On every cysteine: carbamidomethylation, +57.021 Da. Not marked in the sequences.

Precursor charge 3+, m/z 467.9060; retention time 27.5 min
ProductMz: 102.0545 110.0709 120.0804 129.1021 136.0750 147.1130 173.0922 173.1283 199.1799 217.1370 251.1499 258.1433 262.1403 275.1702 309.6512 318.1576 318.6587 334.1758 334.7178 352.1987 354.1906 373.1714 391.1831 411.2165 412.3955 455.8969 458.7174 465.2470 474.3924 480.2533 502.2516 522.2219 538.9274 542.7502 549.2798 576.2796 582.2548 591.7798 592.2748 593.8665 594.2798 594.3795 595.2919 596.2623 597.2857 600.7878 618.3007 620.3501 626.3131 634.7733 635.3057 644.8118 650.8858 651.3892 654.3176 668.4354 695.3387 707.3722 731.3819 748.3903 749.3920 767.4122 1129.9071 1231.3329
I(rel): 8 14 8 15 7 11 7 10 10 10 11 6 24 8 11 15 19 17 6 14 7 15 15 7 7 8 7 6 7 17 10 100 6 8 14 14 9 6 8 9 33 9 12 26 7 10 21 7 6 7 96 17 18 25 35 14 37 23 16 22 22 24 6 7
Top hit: IHSAASSLIMEDK
Match confidence: confident, 99%
Lower-ranked matches: -
Elemental formula: C59H100N16O21S; Error: -0.6 ppm; Bond coverage: 9 of 12; Measured neutral mass: 1400.696 Da
Peak identities: 147.1130: y1, 262.1403: y2, 391.1831: y3, 522.2219: y4, 635.3057: y5, 318.1576: y5^2, 748.3903: y6, 576.2796: y11^2, 644.8118: y12^2, 251.1499: b2, 480.2533: b5, 654.3176: b7, 767.4122: b8, 129.1021: y1-18, 373.1714: y3-18, 549.2798: b6-18, 318.6587: b7-18^2, 749.3920: b8-18, 102.0545: imm. E, 110.0709: imm. H

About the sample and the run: Experimental condition: run type: standard. These are HCD spectra. Origin: chemical peptide synthesis.